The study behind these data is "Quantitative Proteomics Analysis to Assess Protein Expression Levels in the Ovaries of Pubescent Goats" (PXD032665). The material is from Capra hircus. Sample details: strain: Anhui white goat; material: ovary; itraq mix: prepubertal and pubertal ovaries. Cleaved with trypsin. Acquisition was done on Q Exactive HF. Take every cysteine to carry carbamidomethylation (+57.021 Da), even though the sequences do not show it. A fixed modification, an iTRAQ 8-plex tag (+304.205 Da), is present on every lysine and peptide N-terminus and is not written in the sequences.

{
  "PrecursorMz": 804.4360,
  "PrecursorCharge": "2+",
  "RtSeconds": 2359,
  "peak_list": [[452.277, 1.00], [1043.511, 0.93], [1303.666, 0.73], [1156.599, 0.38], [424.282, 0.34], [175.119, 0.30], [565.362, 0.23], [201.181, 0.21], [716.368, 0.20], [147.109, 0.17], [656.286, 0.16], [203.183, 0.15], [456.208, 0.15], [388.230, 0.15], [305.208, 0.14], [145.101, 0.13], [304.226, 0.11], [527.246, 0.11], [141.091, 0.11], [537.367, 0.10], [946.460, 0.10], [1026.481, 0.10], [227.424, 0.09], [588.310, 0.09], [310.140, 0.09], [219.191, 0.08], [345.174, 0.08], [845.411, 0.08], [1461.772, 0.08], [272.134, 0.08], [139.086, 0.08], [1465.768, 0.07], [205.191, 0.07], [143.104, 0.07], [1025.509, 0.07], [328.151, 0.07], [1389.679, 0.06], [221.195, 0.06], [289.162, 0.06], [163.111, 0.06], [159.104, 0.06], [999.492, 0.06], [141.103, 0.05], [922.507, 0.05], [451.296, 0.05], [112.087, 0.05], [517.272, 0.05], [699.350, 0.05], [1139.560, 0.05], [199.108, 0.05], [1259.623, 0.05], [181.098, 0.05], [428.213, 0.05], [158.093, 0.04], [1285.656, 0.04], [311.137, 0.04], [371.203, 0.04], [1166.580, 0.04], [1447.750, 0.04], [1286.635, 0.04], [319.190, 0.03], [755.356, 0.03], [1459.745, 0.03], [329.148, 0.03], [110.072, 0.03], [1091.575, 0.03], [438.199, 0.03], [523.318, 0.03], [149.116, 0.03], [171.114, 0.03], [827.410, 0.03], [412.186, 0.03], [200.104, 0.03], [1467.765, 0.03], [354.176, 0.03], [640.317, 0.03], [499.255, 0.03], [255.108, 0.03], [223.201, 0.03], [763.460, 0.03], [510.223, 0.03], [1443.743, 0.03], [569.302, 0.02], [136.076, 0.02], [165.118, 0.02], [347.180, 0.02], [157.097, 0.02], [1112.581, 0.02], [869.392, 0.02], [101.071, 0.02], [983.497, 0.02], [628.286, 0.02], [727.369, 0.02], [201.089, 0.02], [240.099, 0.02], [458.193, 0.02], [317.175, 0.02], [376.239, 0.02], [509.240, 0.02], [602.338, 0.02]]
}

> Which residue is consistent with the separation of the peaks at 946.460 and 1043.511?
That is a gap of 97.051, so it matches proline (P) (residue mass 97.053).

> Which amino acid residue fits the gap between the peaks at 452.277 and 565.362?
The gap equals 113.085 and corresponds to leucine or isoleucine (L/I), which has a residue mass of 113.084.

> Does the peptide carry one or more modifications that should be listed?
No modifications to list.

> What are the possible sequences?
{"FLPTEQAEVNR": 0.99}

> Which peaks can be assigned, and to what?
imm. Q	101.071
imm. R-NH3	112.087
y1-NH3+	158.093
PT-CO internal	171.114
y1+	175.119
PT-H2O internal	181.098
PT internal	199.108
QA internal	200.104
AE internal	201.089
y2-NH3+	272.134
y2+	289.162
PTE-H2O internal	310.140
EQA-H2O internal	311.137
PTE internal	328.151
EQA internal	329.148
y3-NH3+	371.203
y3+	388.230
a1+	424.282
QAEV internal	428.213
b1+	452.277
PTEQ internal	456.208
y4+	517.272
PTEQA internal	527.246
a2+	537.367
b2+	565.362
y5+	588.310
PTEQAE internal	656.286
y6-NH3+	699.350
y6+	716.368
b4+	763.460
y7+	845.411
y8+	946.460
y9-H2O+	1025.509
y9-NH3+	1026.481
y9+	1043.511
y10-NH3+	1139.560
y10+	1156.599

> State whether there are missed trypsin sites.
It has none.

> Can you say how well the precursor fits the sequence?
Computed m/z 804.4384, giving -2.9 ppm error.